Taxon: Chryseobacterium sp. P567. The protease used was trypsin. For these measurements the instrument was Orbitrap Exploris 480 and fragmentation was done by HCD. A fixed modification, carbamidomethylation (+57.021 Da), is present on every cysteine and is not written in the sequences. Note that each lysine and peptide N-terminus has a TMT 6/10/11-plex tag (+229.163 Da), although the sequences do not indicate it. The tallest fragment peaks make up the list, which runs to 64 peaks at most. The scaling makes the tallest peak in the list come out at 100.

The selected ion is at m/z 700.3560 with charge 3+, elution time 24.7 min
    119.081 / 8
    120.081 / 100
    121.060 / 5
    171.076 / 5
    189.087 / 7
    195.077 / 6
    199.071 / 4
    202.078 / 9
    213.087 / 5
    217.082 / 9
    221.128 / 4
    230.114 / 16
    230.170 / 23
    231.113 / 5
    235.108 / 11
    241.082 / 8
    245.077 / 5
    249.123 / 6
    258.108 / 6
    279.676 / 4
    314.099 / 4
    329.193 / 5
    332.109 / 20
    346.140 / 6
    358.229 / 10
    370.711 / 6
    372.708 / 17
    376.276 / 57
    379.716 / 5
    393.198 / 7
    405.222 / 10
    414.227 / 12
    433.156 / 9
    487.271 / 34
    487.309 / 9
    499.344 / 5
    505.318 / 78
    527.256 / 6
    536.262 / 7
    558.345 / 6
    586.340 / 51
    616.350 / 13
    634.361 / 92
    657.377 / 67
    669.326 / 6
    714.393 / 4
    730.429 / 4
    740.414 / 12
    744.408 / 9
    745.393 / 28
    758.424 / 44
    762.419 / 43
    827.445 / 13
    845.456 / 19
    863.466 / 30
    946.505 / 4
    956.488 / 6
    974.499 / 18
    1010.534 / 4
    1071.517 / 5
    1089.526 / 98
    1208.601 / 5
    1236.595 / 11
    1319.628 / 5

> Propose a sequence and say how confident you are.
QEVATSEDFTQEEK
Chance of being right: 99%
Close rivals: none

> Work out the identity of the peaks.
ion	m/z
imm(F)	120.081
internal TS-H2O	171.076
internal TS	189.087
internal SE-H2O	199.071
internal SE	217.082
internal FT-CO	221.128
internal TQ	230.114
intact tag	230.170
internal FT-H2O	231.113
internal ED	245.077
internal FT	249.123
internal QE	258.108
internal SED-H2O	314.099
internal SED	332.109
b1	358.229
y4-H2O^2	372.708
y1	376.276
internal TSED	433.156
b2	487.271
y2-H2O	487.309
y2	505.318
a3	558.345
b3	586.340
y3-H2O	616.350
y3	634.361
b4	657.377
a5	730.429
b5-H2O	740.414
y4-H2O	744.408
y4-NH3	745.393
b5	758.424
y4	762.419
b6-H2O	827.445
b6	845.456
y5	863.466
a7	946.505
b7-H2O	956.488
b7	974.499
y6	1010.534
b8-H2O	1071.517
b8	1089.526
a9	1208.601
b9	1236.595
b10-H2O	1319.628

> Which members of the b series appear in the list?
b1, b2, b3, b4, b5, b6, b7, b8 and b9.

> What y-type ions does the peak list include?
y1, y2, y3, y4, y5 and y6.

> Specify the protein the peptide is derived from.
3-hydroxy-3-methylglutaryl coenzyme A reductase (EU348_06450, A0A411DKI6, Chryseobacterium indologenes), residues 206 to 219; number of other genes with the same peptide: 1.

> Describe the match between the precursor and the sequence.
With a calculated m/z of 700.3563, the error comes to -0.5 ppm.